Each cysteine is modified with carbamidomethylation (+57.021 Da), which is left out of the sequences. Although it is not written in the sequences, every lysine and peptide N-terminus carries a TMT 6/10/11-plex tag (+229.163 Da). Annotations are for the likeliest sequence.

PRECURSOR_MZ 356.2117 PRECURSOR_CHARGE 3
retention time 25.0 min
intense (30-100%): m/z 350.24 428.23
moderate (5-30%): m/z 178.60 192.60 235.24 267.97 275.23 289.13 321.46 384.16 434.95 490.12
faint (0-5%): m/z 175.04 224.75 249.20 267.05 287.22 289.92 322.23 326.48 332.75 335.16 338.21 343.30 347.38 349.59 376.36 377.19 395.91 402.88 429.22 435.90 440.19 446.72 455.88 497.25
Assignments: 332.75 b4²⁺ | 350.24 p-H2O³⁺ | 440.19 b2 | 446.72 b6²⁺ | 490.12 y4
Best hit: LPHSIDR
Confidence in the match: 98%
PTMs: only the fixed ones; Chemical formula: C44[13C]4H80N13[15N]O13; Mass error: -0.1 ppm

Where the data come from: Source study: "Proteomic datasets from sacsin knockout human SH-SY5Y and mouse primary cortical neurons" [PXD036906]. Sample from Mus musculus. Proteins were digested with trypsin. Fragmentation | CID. Fragment m/z values are accurate only to about 0.5.